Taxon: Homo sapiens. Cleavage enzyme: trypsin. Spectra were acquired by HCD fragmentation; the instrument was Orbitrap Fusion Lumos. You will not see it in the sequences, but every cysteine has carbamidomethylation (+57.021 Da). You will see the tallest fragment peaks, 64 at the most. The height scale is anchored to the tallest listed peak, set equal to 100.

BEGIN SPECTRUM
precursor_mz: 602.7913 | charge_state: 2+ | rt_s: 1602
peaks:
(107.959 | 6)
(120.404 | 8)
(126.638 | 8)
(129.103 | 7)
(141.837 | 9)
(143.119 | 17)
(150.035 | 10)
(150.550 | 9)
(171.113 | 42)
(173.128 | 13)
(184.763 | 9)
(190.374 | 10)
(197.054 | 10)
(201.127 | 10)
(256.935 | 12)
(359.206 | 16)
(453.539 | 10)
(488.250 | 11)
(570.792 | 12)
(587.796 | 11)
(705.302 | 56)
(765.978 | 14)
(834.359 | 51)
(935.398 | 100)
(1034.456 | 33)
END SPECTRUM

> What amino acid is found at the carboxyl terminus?
Arginine (R)

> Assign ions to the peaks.
ion	m/z
y3	359.206
y4	488.250
y6	705.302
y8	935.398
y9	1034.456
b2	171.113
a2	143.119

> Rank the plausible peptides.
{"VAVTEGCQ[+0.9840]PSR": "firm, 99%"}

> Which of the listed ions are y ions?
y3, y4, y6, y8 and y9.

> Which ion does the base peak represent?
m/z 935.398 is due to y8, that is, the last 8 residues (TEGCQPSR), charge 1+.